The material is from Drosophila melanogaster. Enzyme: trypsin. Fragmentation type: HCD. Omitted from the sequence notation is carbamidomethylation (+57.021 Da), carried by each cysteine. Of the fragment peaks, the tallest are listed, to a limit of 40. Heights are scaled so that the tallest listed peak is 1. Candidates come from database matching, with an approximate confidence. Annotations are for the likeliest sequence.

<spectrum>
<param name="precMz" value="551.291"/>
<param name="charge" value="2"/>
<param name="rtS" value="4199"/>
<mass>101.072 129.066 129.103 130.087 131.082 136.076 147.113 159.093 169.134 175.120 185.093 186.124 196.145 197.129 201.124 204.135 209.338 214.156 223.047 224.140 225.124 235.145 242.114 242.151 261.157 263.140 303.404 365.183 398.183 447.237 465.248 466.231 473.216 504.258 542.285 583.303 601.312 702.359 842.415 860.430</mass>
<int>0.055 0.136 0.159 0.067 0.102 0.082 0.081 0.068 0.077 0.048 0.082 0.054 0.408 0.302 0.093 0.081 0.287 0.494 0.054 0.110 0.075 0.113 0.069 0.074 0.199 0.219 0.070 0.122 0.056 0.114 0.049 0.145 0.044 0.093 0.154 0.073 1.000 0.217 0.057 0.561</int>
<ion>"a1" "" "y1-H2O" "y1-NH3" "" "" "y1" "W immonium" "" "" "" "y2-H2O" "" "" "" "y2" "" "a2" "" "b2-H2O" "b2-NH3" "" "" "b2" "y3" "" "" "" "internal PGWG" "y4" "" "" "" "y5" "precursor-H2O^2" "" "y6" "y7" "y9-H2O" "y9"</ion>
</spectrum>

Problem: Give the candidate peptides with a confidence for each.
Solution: QIGTTPGWGGK [99%]

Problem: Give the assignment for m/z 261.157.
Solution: mz=261.157; ion=y3; description=the last 3 residues (GGK), charge 1+

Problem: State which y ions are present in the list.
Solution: y1, y2, y3, y4, y5, y6, y7 and y9.